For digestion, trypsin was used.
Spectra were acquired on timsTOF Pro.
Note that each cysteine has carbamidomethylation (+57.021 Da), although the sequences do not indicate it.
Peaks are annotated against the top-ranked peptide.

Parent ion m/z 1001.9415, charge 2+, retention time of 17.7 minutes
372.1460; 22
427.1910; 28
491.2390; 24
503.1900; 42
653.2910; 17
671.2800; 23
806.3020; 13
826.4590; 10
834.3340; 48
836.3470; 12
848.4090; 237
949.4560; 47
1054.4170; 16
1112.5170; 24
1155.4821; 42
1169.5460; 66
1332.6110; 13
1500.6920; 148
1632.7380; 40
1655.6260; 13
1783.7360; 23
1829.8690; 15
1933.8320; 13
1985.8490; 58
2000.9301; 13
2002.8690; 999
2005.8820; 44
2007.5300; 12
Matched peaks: 2002.87 = precursor, 848.41 = y8, 1500.69 = y14, 1169.55 = y11, 834.33 = b8, 949.46 = y9, 503.19 = b5, 1155.48 = b11, 1112.52 = y10, 491.24 = y5, 671.28 = b7, 372.15 = b4, 653.29 = internal PAYGYT, 1054.42 = b10, 1332.61 = y12
Hits:
1) AQGDMPAYGYTPPYTDGAK, probable
PTMs: none
Molecular formula: C89H127N21O30S
Calculated mass: 2001.8778 Da
Precursor mass error: -4.7 ppm
Explained intensity: 86%
Bonds covered: 8 of 18
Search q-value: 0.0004
Measured neutral mass: 2001.868 Da
Order taken from the database: A1-D4, P6-A7, P12-Y14, T15-K19